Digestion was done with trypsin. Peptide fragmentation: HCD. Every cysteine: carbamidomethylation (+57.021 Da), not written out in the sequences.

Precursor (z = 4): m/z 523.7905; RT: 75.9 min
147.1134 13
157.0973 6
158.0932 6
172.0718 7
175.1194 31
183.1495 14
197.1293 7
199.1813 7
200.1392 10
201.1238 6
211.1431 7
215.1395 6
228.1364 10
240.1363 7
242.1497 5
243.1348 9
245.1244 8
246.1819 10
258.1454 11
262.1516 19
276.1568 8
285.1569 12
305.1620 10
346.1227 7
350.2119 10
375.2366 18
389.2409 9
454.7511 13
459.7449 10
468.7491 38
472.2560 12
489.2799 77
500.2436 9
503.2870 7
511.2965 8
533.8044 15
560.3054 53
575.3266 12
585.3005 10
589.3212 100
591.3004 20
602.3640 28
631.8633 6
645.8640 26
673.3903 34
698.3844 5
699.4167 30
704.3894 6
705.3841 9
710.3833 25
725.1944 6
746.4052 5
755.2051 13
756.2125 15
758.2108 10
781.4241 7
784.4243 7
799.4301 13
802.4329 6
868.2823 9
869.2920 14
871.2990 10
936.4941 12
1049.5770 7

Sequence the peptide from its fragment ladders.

Converting the precursor at m/z 523.7905 (4+) to neutral mass gives 2091.133 Da.

Here is the y series, read from the C-terminus and starting from water plus a proton (19.018):
y1 147.1134: +128.0956 = K
y2 276.1568: +129.0434 = E
y3 389.2409: +113.0841 = L/I
y4 503.2870: +114.0461 = N
y5 560.3054: +57.0184 = G
y6 673.3903: +113.0849 = L/I
y7 802.4329: +129.0426 = E
Beyond the last y ion, up to the whole peptide (MH+): 1289.71 = an unresolved gap

The b series is read from the N-terminus and starts from a proton (1.007):
b 585.3005: +584.2932 = an unresolved gap
b 698.3844: +113.0839 = L/I
b 799.4301: +101.0457 = T
b 936.4941: +137.0640 = H
b 1049.5770: +113.0829 = L/I

b 1049.5770 plus y 802.4329 differs from the neutral mass plus two protons by 241.14 = a gap consistent with L/I + Q

What the steps support is <584.2932>LTHL<241.14>ELGNLEK; they leave the rest open. L stands for leucine or isoleucine, which have the same mass.

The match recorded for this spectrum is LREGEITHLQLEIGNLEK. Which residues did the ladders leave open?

Gap 584.2932 -> LREGE (584.292)
Gap 241.14 -> QL (241.143)
The whole peptide comes to 2091.132 Da, against 2091.133 measured.

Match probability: 0.99
Peak identities:
| m/z | ion |
|---|---|
| 147.11 | y1 |
| 172.07 | int. GN |
| 197.13 | int. IT-H2O |
| 200.14 | int. NL-CO |
| 215.14 | int. IT |
| 228.14 | int. NL |
| 242.15 | int. LQ |
| 243.13 | int. EI |
| 258.15 | y2-H2O |
| 276.16 | y2 |
| 285.16 | int. IGN |
| 389.24 | y3 |
| 459.74 | b8-H2O^2 |
| 468.75 | b8^2 |
| 503.29 | y4 |
| 560.31 | y5 |
| 585.30 | b5 |
| 589.32 | b10^2 |
| 645.86 | b11^2 |
| 673.39 | y6 |
| 698.38 | b6 |
| 710.38 | b12^2 |
| 781.42 | b7-H2O |
| 784.42 | y7-H2O |
| 799.43 | b7 |
| 802.43 | y7 |
| 936.49 | b8 |
| 1049.58 | b9 |